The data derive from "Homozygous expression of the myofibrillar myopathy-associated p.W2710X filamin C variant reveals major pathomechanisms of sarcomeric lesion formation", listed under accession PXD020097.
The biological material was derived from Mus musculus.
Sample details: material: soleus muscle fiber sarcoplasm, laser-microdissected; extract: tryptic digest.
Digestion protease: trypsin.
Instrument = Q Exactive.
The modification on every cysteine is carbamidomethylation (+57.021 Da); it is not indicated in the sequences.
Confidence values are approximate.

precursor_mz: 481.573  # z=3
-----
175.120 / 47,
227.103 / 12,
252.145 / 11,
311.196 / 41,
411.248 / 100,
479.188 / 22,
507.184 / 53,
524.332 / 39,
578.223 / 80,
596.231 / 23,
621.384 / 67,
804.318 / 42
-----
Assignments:
411.248 → y3
578.223 → b5-H2O
621.384 → y5
507.184 → b4-H2O
175.120 → y1
804.318 → b7-H2O
311.196 → y5++
524.332 → y4
596.231 → b5
227.103 → int. PE
Peptide: EEEHAPEPIVHR [highly likely]
Modified residues: none
Molecular formula: C62H95N19O21
Share of listed intensity explained: 94%
Bond coverage: 5 of 11
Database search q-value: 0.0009
Source protein: Cardiomyopathy-associated protein 5 (Cmya5, Q70KF4)
Observed mass: 1441.697 Da
Order not fixed by the main ion series: E1-A5, P6-E7, V10-H11